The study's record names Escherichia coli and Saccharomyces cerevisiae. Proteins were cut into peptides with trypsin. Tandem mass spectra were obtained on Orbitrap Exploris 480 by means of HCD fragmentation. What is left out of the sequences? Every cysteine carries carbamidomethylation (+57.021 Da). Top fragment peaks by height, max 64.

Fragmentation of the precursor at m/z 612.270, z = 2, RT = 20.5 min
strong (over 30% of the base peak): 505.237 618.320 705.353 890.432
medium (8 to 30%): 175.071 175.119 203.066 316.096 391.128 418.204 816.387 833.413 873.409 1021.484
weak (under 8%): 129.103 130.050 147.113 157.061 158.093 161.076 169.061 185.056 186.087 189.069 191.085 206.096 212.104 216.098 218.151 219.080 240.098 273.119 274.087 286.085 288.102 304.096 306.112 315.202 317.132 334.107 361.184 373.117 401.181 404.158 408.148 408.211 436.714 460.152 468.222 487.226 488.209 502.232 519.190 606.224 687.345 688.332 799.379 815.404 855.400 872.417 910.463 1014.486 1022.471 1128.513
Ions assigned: y1 (175.119), y3 (361.184), y4 (418.204), y5 (505.237), y6 (618.320), y7 (705.353), y8 (833.413), y9 (890.432), b2 (203.066), b3 (334.107), b4 (391.128), b5 (519.190), b6 (606.224), y1-NH3 (158.093), y4-NH3 (401.181), y5-H2O (487.226), y5-NH3 (488.209), y7-H2O (687.345), y7-NH3 (688.332), y8-H2O (815.404), y8-NH3 (816.387), y9-H2O (872.417), y9-NH3 (873.409), y9-H2O++ (436.714), y10-H2O++ (502.232), b2-H2O (185.056), b3-H2O (316.096), b4-H2O (373.117), a2 (175.071), a3 (306.112), int(MG-CO) (161.076), int(GQ) (186.087), int(MG) (189.069), int(SM-CO) (191.085), int(QS) (216.098), int(SM) (219.080), int(GQS) (273.119), int(SMGQ) (404.158)
Possible peptides: {"DSMGQSLSGGER": "99%"}
Mods: none
Formula: C46H78N16O21S
Calculated mass: 1222.5248 Da
Share of listed intensity explained: 84%
Protein match: Lipopolysaccharide export system ATP-binding protein LptB (lptB, P0A9V3)
Taxon: Escherichia coli
Precursor neutral mass: 1222.525 Da